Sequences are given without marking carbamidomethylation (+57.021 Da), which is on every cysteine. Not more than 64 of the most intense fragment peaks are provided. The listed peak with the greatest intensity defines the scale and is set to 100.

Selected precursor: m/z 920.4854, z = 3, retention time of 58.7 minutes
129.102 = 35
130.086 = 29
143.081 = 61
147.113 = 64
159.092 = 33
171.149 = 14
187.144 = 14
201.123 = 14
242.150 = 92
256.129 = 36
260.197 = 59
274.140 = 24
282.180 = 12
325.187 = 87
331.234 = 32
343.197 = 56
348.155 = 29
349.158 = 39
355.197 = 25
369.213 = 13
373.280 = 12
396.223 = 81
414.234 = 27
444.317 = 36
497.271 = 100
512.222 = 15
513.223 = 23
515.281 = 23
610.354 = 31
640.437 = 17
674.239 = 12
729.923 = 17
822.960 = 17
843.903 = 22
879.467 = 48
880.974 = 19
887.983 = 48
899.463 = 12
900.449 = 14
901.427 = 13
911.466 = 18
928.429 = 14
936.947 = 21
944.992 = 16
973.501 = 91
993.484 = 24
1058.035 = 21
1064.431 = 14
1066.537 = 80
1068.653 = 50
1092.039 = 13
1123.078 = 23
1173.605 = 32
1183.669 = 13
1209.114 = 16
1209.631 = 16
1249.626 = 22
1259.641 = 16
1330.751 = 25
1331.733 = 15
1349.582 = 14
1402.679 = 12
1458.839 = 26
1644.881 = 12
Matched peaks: 147.113 (y1) | 260.197 (y2) | 331.234 (y3) | 444.317 (y4) | 640.437 (y6) | 1068.653 (y10) | 1183.669 (y11) | 1330.751 (y12) | 1458.839 (y13) | 729.923 (y13++) | 822.960 (y15++) | 944.992 (y17++) | 973.501 (y18++) | 1066.537 (y19++) | 1123.078 (y20++) | 1173.605 (y21++) | 1209.114 (y22++) | 1259.641 (y23++) | 143.081 (b1) | 242.150 (b2) | 343.197 (b3) | 414.234 (b4) | 515.281 (b5) | 129.102 (y1-H2O) | 130.086 (y1-NH3) | 1058.035 (y19-NH3++) | 325.187 (b3-H2O) | 396.223 (b4-H2O) | 497.271 (b5-H2O) | 610.354 (b6-H2O) | 201.123 (int. VT) | 256.129 (int. TAT-H2O) | 274.140 (int. TAT) | 159.092 (immonium W)
Top hit: (+43.01)-VVTATLWGEDADKFDGSRQPVLAIK
Match confidence: 0.99
Modifications: carbamylation on the N-terminus; Molecular formula: C123H195N33O39; Calculated mass: 2758.4290 Da; Precursor error: +1.9 ppm; Matched intensity: 70%; From protein: Replication protein A 70 kDa DNA-binding subunit (RPA1, P27694); Position in protein: 355-379; Neutral mass: 2758.434 Da; Order not shown by the fragments: E9-D10, A11-D12, G16-Q19, P20-V21

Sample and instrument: This one is from Homo sapiens. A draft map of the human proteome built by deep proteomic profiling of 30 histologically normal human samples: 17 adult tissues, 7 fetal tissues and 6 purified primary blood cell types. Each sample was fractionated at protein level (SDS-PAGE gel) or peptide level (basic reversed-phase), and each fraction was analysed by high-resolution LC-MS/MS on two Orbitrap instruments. Conditions of this sample: clinical group: histologically normal; time: fetal; material: testis; extract: basic reversed-phase peptide fractionation; method: basic reversed-phase fractionation, LTQ Orbitrap Elite; fraction: 22. Protease: trypsin. Frag. method: HCD.